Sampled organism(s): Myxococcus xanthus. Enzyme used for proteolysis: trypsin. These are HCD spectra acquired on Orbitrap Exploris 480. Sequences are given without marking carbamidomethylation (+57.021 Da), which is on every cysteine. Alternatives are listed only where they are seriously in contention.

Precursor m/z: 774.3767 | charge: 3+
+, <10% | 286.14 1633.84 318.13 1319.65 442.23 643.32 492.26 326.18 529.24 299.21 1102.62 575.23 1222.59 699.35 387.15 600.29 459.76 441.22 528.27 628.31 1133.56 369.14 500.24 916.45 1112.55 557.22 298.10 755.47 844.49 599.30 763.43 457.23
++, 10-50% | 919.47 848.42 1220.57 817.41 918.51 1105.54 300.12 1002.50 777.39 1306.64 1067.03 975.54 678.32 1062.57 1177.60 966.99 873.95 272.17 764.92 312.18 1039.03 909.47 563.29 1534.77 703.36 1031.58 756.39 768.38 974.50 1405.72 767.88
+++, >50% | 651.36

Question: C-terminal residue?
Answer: Arginine, symbol R.

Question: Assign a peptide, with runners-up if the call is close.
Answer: STEADAIVEVEDSGPGIPLEHR (99%)

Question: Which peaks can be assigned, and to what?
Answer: y5 (651.36); y15^2 (817.41); y8 (918.51); b3-18 (300.12); y19^2 (1002.50); y12 (1306.64); y20^2 (1067.03); y9 (975.54); y10 (1062.57); y11 (1177.60); y18^2 (966.99); y16^2 (873.95); y2 (312.18); y17^2 (909.47); y14 (1534.77); y13^2 (703.36); parent-18^3 (768.38); y13 (1405.72); y14^2 (767.88); y15 (1633.84); b3 (318.13); y5^2 (326.18); b6 (575.23); internal EADA (387.15); y8^2 (459.76); y3 (441.22); b6-18 (557.22)

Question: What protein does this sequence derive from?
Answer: Signal transduction histidine-protein kinase/phosphatase MprB (BHS09_25975, A0AAE6KU81), residues 475 to 496.

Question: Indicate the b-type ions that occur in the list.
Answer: b3 and b6.

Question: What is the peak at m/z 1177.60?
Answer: m/z 1177.60 is labelled y11, which refers to the last 11 residues (DSGPGIPLEHR), charge 1+.

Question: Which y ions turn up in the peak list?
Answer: y2, y3, y5, y8, y9, y10, y11, y12, y13, y14, y15, y16, y17, y18, y19 and y20.